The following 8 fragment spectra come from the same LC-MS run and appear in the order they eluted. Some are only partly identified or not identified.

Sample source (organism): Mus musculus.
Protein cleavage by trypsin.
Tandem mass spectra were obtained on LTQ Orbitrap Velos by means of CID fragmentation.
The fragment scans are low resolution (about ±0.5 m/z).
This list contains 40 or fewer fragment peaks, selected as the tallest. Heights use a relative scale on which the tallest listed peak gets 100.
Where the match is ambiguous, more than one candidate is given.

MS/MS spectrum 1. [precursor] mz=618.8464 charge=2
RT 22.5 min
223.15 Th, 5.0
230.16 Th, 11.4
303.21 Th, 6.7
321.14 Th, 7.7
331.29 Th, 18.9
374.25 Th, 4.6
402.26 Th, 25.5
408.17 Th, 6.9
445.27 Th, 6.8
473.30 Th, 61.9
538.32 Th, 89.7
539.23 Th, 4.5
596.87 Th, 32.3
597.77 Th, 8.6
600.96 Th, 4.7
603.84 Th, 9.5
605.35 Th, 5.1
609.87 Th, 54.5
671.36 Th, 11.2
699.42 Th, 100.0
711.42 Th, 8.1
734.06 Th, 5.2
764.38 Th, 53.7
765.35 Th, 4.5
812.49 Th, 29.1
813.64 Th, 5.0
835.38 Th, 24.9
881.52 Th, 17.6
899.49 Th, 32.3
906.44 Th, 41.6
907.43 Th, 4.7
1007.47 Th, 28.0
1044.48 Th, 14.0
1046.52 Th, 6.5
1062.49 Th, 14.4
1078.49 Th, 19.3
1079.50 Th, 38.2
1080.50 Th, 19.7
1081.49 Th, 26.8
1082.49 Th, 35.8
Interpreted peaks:
303.21 a1
321.14 y2-17
331.29 b1
374.25 a2
402.26 b2
408.17 y3-17
445.27 a3
473.30 b3
538.32 y4
539.23 y4 13C
609.87 prec-18^2
671.36 a5
699.42 b5
764.38 y6
765.35 y6 13C
812.49 b6
813.64 b6 13C
835.38 y7
881.52 b7-18
899.49 b7
906.44 y8
907.43 y8 13C
1044.48 b8-18
1062.49 b8
Best match: [TMT6plex]-TAAPELSYR - 0.99
PTMs: a TMT 6/10/11-plex tag on the N-terminus | Calculated mass: 1235.6713 Da | Backbone bonds with an ion: 7 of 8 | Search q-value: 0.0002 | Protein: Myogenesis-regulating glycosidase (Myorg, Q69ZQ1) | Species: Mus musculus

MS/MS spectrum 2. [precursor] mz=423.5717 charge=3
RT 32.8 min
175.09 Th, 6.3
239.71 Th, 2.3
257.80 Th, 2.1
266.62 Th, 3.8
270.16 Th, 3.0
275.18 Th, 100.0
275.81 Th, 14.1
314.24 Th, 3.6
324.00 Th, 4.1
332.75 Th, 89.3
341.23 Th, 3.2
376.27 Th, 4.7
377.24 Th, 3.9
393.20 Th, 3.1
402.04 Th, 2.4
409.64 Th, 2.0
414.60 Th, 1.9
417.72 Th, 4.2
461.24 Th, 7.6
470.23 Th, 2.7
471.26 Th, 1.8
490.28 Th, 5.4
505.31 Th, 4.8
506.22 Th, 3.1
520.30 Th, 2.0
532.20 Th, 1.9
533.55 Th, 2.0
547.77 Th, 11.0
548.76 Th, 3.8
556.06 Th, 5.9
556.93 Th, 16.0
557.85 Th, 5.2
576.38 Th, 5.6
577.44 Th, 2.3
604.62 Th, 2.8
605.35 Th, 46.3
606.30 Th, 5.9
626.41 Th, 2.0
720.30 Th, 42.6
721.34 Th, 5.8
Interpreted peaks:
175.09 y1
275.18 y4^2
332.75 y5^2
490.28 b2
547.77 b7^2
605.35 b3
606.30 b3 13C
720.30 b4
721.34 b4 13C
Best match: [TMT6plex]-FLDDAFRR - 0.99
PTMs: a TMT 6/10/11-plex tag on the N-terminus | Calculated mass: 1267.6876 Da | Backbone bonds with an ion: 4 of 7 | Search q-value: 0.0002 | Protein: N-acetylglucosamine-6-sulfatase (Gns, Q8BFR4) | Species: Mus musculus

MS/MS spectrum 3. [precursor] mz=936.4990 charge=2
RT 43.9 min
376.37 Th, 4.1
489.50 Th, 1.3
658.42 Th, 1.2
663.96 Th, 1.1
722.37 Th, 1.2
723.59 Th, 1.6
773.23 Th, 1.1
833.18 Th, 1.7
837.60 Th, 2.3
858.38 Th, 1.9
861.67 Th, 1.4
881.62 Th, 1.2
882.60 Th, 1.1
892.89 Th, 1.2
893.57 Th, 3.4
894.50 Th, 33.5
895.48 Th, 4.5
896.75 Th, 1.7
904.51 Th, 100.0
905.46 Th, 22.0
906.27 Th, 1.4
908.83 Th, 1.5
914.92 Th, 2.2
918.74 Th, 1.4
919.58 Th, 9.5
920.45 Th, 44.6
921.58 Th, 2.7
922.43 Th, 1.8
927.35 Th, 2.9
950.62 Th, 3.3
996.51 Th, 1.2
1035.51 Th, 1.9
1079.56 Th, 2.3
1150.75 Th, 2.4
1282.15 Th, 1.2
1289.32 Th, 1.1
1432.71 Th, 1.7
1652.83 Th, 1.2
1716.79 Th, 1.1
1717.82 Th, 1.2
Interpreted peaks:
376.37 y1
722.37 b4
837.60 y6
894.50 a6
904.51 b6-18
905.46 b6-18 13C
927.35 prec-18^2
950.62 y7
1035.51 b7
1079.56 y8
1150.75 y9
Best match: [TMT6plex]-SEM[Oxidation]EAELGGSFIK[TMT6plex] - 0.99
PTMs: a TMT 6/10/11-plex tag on the N-terminus, oxidation on M3 and a TMT 6/10/11-plex tag on K13 | Calculated mass: 1870.9752 Da | Backbone bonds with an ion: 5 of 12 | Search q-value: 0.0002 | Protein: NAD(P)H pyrophosphatase NUDT13, mitochondrial (Nudt13, Q8JZU0) | Species: Mus musculus

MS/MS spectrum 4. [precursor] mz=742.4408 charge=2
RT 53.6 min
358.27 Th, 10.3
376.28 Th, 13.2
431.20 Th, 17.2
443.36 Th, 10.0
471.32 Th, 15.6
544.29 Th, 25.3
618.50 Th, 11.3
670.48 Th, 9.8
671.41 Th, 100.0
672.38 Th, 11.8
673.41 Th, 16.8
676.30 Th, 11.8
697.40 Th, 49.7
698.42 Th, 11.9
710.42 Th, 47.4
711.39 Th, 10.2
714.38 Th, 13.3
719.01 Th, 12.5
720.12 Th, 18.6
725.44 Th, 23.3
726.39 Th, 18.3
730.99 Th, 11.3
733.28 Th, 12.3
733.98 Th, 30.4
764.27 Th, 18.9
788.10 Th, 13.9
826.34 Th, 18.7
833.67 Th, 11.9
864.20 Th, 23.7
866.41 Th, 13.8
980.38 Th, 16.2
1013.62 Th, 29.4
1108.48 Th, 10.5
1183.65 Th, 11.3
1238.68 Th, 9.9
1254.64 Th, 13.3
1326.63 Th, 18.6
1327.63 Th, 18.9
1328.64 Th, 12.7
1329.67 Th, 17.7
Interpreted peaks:
358.27 b2
376.28 y1
443.36 a3
471.32 b3
618.50 b4
733.28 prec-18^2
833.67 b6
866.41 y5
980.38 b7
1013.62 y6
1108.48 b8
1183.65 y8
Best match: [TMT6plex]-AGIFQSFQK[TMT6plex] - 0.99
PTMs: a TMT 6/10/11-plex tag on the N-terminus and a TMT 6/10/11-plex tag on K9 | Calculated mass: 1482.8600 Da | Backbone bonds with an ion: 7 of 8 | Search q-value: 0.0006 | Protein: Probable ATP-dependent RNA helicase DDX28 (Ddx28, Q9CWT6) | Species: Mus musculus

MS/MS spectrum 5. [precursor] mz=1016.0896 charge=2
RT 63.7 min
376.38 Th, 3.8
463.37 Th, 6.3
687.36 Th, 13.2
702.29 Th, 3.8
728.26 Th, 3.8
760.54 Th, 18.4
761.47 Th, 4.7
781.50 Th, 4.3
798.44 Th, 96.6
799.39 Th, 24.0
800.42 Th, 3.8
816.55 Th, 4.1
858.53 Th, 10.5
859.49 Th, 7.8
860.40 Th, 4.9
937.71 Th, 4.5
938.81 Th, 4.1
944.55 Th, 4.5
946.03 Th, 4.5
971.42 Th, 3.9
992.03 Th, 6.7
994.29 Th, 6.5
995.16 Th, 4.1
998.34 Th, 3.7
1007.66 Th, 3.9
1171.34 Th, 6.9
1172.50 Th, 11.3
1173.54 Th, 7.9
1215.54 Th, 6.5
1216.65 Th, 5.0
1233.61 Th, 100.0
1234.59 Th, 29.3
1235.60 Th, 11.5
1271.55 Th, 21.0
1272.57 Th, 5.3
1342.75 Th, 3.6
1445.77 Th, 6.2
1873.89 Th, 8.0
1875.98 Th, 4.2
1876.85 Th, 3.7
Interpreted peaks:
376.38 y1
463.37 y2
760.54 y5
761.47 y5 13C
781.50 b5-17
798.44 b5
799.39 b5 13C
1215.54 y9-18
1233.61 y9
1234.59 y9 13C
1271.55 b9
1272.57 b9 13C
1342.75 b10
1445.77 y11
Best match: [TMT6plex]-SLRPDPNFDALISK[TMT6plex] - 0.99
PTMs: a TMT 6/10/11-plex tag on the N-terminus and a TMT 6/10/11-plex tag on K14 | Calculated mass: 2030.1566 Da | Backbone bonds with an ion: 6 of 13 | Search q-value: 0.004

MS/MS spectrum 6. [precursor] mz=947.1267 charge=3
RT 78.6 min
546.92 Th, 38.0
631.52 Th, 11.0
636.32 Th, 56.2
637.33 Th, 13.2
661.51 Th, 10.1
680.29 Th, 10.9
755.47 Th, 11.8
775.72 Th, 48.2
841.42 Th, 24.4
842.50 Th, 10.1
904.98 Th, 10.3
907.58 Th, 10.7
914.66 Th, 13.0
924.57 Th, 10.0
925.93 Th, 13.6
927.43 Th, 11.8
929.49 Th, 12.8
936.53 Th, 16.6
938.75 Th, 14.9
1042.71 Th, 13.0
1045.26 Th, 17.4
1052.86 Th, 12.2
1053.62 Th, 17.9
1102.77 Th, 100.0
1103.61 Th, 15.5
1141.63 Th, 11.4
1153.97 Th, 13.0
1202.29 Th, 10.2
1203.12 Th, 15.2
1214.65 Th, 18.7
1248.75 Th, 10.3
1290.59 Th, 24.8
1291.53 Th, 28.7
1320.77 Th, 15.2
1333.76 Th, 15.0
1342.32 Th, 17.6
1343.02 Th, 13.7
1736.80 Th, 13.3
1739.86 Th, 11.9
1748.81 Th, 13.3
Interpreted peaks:
546.92 y9^2
636.32 y5
637.33 y5 13C
661.51 y11^2
755.47 b4
775.72 y13^2
914.66 y15^2
936.53 y8
1045.26 b16^2
1102.77 b17^2
1290.59 b9
Best match: [TMT6plex]-AC[Nethylmaleimide]LISLGYDVENDRQGDAEFNR - 0.90
PTMs: a TMT 6/10/11-plex tag on the N-terminus and N-ethylmaleimide on C2 | Calculated mass: 2838.3446 Da | Backbone bonds with an ion: 8 of 21 | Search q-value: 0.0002 | Protein: Alpha-actinin-4 (Actn4, P57780) | Species: Mus musculus

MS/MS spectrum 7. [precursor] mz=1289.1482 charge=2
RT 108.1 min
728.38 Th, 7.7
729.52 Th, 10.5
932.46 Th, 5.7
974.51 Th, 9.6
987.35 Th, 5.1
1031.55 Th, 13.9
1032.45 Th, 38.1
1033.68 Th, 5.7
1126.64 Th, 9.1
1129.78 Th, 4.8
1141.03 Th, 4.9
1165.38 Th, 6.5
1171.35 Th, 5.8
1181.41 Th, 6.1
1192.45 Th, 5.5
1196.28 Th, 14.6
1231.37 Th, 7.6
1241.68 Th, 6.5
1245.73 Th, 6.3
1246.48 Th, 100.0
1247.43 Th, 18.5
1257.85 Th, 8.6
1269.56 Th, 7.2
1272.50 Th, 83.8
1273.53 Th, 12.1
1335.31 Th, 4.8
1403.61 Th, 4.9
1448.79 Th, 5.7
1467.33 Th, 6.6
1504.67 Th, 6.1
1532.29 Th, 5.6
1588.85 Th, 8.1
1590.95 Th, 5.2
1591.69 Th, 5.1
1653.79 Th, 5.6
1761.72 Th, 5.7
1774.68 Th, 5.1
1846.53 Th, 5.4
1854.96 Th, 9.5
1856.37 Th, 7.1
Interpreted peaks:
974.51 y9
987.35 b8
1403.61 b11
1504.67 b12
1590.95 y14
Best match: [TMT6plex]-VASENSGLSTC[Nethylmaleimide]TVGLWIDAGSR - 0.60

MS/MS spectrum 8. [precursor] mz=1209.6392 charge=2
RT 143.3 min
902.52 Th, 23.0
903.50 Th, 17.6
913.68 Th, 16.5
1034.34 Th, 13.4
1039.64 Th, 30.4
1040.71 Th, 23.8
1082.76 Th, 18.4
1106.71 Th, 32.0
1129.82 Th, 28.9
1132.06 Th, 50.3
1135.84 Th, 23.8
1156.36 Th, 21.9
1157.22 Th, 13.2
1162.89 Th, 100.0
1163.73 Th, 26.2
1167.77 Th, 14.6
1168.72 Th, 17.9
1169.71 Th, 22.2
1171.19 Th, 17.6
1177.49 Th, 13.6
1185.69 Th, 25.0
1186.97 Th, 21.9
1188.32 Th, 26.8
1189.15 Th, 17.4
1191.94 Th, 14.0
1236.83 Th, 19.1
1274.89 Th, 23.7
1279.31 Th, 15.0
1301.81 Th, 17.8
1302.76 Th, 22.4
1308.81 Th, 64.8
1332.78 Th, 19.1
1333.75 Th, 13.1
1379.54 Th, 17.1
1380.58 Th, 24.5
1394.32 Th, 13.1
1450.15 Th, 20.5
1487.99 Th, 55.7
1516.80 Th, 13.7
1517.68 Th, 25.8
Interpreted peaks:
902.52 b6
1039.64 y8
1040.71 y8 13C
1301.81 y10
1379.54 b10
1516.80 y12
Best match: [TMT6plex]-LLAEMDSQFDSTTGFLGK[TMT6plex] - 0.60